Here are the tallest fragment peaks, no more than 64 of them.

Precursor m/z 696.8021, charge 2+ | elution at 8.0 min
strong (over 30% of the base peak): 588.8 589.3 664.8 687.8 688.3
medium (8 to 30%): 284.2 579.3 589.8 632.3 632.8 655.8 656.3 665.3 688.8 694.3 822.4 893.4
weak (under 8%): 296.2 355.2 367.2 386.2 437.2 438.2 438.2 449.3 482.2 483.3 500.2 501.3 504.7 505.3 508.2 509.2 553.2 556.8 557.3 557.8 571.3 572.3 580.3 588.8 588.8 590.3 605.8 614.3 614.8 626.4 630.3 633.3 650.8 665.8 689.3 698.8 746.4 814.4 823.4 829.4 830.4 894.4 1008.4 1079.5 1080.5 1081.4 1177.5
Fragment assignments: 437.2 -> y3 +RDM[+15.9949], 508.2 -> y4 +A, 579.3 -> y5 +A, 694.3 -> y6 +D, 822.4 -> y7 +K, 893.4 -> y8 +A, 1008.4 -> y9 +D, 504.7 -> y9++, 1079.5 -> y10 +A, 588.8 -> y11++ +P, 632.3 -> y12++ +S, 500.2 -> b5, 571.3 -> b6 +A, 814.4 -> b8 +KD, 296.2 -> b3-H2O, 367.2 -> b4-H2O, 482.2 -> b5-H2O, 553.2 -> b6-H2O, 687.8 -> precursor-H2O++, 580.3 -> y5 isotope, 894.4 -> y8 isotope, 1080.5 -> y10 isotope
Call: ESPADAKDAARDM[+15.9949], almost certain
Modified residues: oxidation on M13; Formula: C54H89N17O24S; Calculated monoisotopic mass: 1391.5987 Da; Precursor error: -6.5 ppm; Share of listed intensity explained: 48%; Bond coverage: 10 of 12; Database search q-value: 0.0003; Precursor neutral mass: 1391.590 Da; Order not fixed by the main ion series: R11-M13

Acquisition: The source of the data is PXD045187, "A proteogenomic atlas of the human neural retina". The specimen is from Homo sapiens. Experimental condition: material: neural retina; clinical group: healthy (no visual impairment). The peptides come from proteins digested with chymotrypsin. MS/MS acquired on timsTOF Pro 2. MS2 resolution: low (0.5 m/z tolerance).